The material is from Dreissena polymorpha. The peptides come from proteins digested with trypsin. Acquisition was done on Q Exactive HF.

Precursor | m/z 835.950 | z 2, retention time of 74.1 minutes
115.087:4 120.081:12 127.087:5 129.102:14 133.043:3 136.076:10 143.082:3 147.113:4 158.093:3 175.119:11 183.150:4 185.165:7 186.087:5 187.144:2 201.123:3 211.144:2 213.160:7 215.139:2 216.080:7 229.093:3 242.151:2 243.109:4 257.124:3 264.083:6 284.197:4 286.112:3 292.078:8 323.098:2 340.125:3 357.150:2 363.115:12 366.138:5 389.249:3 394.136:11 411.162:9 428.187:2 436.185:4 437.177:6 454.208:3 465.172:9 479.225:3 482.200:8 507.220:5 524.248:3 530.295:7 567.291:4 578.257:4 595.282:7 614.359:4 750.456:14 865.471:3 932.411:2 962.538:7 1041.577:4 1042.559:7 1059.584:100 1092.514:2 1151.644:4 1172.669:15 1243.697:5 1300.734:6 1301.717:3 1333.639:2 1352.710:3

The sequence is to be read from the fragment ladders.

Precursor (2+) at m/z 835.950: neutral mass 1669.885 Da.

The y series goes from the C-terminus, and its starting value is water plus a proton (19.018):
y1 175.119: +156.101 = R
y3 389.249: +214.130 = possibly L/I + T
y(n) 750.456: +361.207 = an open gap
y(n) 865.471: +115.015 = D
y(n) 962.538: +97.067 = P
y(n) 1059.584: +97.046 = P
y(n) 1172.669: +113.085 = L/I
y(n) 1243.697: +71.028 = A
y(n) 1300.734: +57.037 = G
Remaining mass between the last y ion and MH+: 370.16 = an open gap

b series, read from the N-terminus, beginning at a proton (1.007):
b2 143.082: +142.075 = tentatively A + A
b3 257.124: +114.042 = N
b5 428.187: +171.063 = possibly G + N

Joining the ladders at b 257.124 and y 1300.734: 114.04 = N

Reading, N- to C-terminus: <gap 142.075>NNGALPPD<gap 361.207><gap 214.130>R (unresolved stretches are given as masses). Mass does not tell L from I, so L stands for either.

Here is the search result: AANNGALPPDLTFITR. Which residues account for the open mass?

AA accounts for the 142.075 gap (calc. 142.074).
LTF accounts for the 361.207 gap (calc. 361.200).
IT accounts for the 214.130 gap (calc. 214.132).
The peptide's calculated mass is 1669.879 Da.

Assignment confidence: 0.99
Interpreted peaks: y9 (1059.584), y10 (1172.669), y6 (750.456), immonium F (120.081), y1 (175.119), b5-17 (411.162), b6-17 (482.200), y9(2+) (530.295), y9-17 (1042.559), b7-17 (595.282), y8 (962.538), y12 (1300.734), y11 (1243.697), int. AN (186.087), int. LP-28 (183.150), int. NGA (243.109), y9-18 (1041.577), a2 (115.087), int. NN (229.093), y7 (865.471), y1-17 (158.093), y3 (389.249), b2 (143.082), b3 (257.124), int. LT-28 (187.144), int. ANNG (357.150), int. LP (211.144), b5 (428.187), int. LT (215.139), int. GAL (242.151)